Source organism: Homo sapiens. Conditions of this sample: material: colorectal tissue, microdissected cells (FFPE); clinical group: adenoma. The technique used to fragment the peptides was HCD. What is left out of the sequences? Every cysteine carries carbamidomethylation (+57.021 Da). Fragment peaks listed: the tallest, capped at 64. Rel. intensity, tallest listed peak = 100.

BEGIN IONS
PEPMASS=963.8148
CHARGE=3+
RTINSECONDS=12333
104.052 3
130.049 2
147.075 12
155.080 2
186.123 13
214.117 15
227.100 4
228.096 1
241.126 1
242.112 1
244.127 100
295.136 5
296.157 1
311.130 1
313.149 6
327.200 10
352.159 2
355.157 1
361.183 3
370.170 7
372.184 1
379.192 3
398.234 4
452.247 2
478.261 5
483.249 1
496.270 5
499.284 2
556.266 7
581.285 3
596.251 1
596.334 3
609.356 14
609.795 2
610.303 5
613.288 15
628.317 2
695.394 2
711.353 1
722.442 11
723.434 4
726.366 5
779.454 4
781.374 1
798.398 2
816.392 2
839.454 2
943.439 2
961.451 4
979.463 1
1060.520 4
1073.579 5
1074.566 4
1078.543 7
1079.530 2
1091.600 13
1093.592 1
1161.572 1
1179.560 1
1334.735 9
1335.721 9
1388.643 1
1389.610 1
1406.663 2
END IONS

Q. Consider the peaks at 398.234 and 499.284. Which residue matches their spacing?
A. That is a gap of 101.050, so it matches threonine (T) (residue mass 101.048).

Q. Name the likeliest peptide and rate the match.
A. NVIATETSYVTGSTMPPTTVILGPSQPQ 0.99

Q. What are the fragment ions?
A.
ion	m/z
y1 +Q	147.075
y2 +P	244.127
y3 +Q	372.184
y5 +PS	556.266
y6 +G	613.288
y7 +L	726.366
y8 +I	839.454
y13	1334.735
b2 +NV	214.117
b3 +I	327.200
b4 +A	398.234
b5 +T	499.284
b6 +E	628.317
b9 +TSY	979.463
b10 +V	1078.543
y1-NH3	130.049
y2-NH3	227.100
y3-NH3	355.157
b7-H2O	711.353
b8-H2O	798.398
b9-H2O	961.451
b10-H2O	1060.520
b11-H2O	1161.572
b14-H2O	1406.663
a2	186.123
internal GP	155.080
internal GPS	242.112
internal PSQ-H2O	295.136
internal PPT	296.157
internal PSQ	313.149
internal GPSQ	370.170
internal PPTTV	496.270
internal PPTTVI	609.356
imm. M	104.052

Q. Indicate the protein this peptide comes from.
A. Desmoglein-2 (DSG2, Q14126), residues 932 to 959.